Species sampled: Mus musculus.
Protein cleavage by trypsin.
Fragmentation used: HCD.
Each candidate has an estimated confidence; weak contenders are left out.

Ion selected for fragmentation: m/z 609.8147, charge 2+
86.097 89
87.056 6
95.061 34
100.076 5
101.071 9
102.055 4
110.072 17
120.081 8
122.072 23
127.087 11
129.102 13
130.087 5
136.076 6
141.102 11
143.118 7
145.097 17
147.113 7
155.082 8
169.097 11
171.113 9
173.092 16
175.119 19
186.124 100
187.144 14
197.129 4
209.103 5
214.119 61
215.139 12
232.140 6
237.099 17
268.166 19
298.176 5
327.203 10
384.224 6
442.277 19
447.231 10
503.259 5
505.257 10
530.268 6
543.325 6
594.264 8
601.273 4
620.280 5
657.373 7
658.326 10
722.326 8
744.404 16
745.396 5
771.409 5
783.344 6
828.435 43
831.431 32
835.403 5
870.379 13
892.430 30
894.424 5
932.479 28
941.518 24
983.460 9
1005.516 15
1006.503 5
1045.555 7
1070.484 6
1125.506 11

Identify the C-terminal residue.
Arginine (R)

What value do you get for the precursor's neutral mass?
A neutral mass of 1217.615 Da follows from (m/z − 1.00728) × 2.

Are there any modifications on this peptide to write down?
Yes, the peptide is modified: oxidation on M7.

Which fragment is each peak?
186.124 [a2], 86.097 [imm. L/I], 214.119 [b2], 828.435 [y8-CH4SO], 892.430 [y8], 941.518 [y9-CH4SO], 175.119 [y1], 1005.516 [y9], 327.203 [b3], 658.326 [y6-CH4SO], 447.231 [y4], 101.071 [imm. Q], 594.264 [y5], 722.326 [y6], 384.224 [b4], 87.056 [a1], 530.268 [y5-CH4SO], 503.259 [y9 2+], 771.409 [y7-CH4SO], 835.403 [y7]

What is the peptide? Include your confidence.
NVIGLQM[Oxidation]GTNR [high]
Likely co-fragmented peptide: ATLTSSNTPLGR [z=2] - 173.092 [b2], 232.140 [y2], 442.277 [y4], 543.325 [y5], 744.404 [y7], 831.431 [y8], 932.479 [y9]